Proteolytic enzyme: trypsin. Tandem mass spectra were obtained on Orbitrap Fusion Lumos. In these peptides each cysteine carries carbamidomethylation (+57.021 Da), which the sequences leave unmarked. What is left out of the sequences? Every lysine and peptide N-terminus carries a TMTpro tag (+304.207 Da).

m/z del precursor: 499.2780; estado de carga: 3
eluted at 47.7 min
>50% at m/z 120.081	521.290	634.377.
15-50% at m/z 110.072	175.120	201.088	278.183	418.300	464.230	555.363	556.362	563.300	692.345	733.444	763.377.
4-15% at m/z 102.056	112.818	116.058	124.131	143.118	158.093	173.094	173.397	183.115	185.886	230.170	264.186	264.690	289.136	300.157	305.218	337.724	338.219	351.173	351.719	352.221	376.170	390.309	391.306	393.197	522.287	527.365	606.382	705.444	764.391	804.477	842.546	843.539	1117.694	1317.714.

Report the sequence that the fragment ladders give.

For precursor m/z 499.2780 and charge 3+: neutral mass 1494.812 Da.

y series, reading in from the C-terminus, initial value water plus a proton (19.018):
y1 175.120: +156.102 = R
y3 393.197: +218.077 = possibly A + M(+15.99), or M + S
y4 464.230: +71.033 = A
y5 563.300: +99.070 = V
y6 692.345: +129.045 = E
y7 763.377: +71.032 = A
Spacing between the final y ion and MH+: 732.44 = a stretch of undetermined residues

b series from the N-terminal end, starting value H+ (1.007):
b2 521.290: +520.283 = possibly D + T, or E + S, after taking off the terminal +304.21
b3 634.377: +113.087 = L/I
b4 733.444: +99.067 = V
b5 804.477: +71.033 = A

Combined: <gap 520.283>LVAEVA<gap 218.077>R. These steps give only the mass of each gap. I and L are not distinguished.

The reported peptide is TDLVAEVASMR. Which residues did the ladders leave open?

520.283 = [+304.2071]-TD (calculated 520.282)
218.077 = SM (calculated 218.073)
Peptide mass: 1494.804 Da (calculated).

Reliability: 0.99
Fragment annotation: 175.120 [y1], 393.197 [y3], 464.230 [y4], 563.300 [y5], 692.345 [y6], 763.377 [y7], 521.290 [b2], 634.377 [b3], 733.444 [b4], 804.477 [b5], 158.093 [y1-17], 289.136 [y2-17], 376.170 [y3-17], 606.382 [a3], 173.094 [int(AE-28)], 201.088 [int(AE)], 300.157 [int(VAE)], 102.056 [imm E], 305.218 [tag ion]